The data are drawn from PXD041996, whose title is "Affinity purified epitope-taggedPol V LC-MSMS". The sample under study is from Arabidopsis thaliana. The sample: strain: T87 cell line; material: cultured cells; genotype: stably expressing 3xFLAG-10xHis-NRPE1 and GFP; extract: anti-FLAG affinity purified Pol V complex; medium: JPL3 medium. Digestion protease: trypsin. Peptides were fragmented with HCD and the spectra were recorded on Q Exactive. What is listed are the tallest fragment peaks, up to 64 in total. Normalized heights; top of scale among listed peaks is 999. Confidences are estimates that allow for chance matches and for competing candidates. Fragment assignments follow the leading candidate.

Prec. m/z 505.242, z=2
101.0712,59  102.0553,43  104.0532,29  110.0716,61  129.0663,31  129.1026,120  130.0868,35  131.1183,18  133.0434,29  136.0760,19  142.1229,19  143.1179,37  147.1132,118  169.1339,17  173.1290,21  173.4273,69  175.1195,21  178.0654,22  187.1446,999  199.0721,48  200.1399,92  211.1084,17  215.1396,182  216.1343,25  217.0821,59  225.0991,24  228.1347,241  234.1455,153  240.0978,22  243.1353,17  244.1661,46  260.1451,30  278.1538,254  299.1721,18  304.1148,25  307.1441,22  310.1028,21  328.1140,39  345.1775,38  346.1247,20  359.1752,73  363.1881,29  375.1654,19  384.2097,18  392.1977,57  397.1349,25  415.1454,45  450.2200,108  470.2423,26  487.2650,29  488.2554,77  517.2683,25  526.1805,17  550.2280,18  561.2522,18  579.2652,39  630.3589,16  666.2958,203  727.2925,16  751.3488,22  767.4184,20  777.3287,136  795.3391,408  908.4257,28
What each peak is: 147.1132 -> y1 +K, 234.1455 -> y2 +S, 363.1881 -> y3 +E, 450.2200 -> y4 +S, 579.2652 -> y5 +E, 666.2958 -> y6 +S, 795.3391 -> y7 +E, 908.4257 -> y8 +L, 215.1396 -> b2 +TL, 129.1026 -> y1-H2O, 130.0868 -> y1-NH3, 216.1343 -> y2-H2O, 345.1775 -> y3-H2O, 561.2522 -> y5-H2O, 777.3287 -> y7-H2O, 187.1446 -> a2, 199.0721 -> internal ES-H2O, 217.0821 -> internal ES, 243.1353 -> internal LE, 304.1148 -> internal SES, 328.1140 -> internal ESE-H2O, 346.1247 -> internal ESE, 102.0553 -> Imm-E
Candidate peptides:
1. TLESESESK (99%)
Modified residues: none
Theoretical neutral mass: 1008.4611 Da
Explained intensity: 62%
Backbone bonds with an ion: 8 of 8
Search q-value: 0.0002
Measured neutral mass: 1008.469 Da
Residues whose order the peaks leave open: none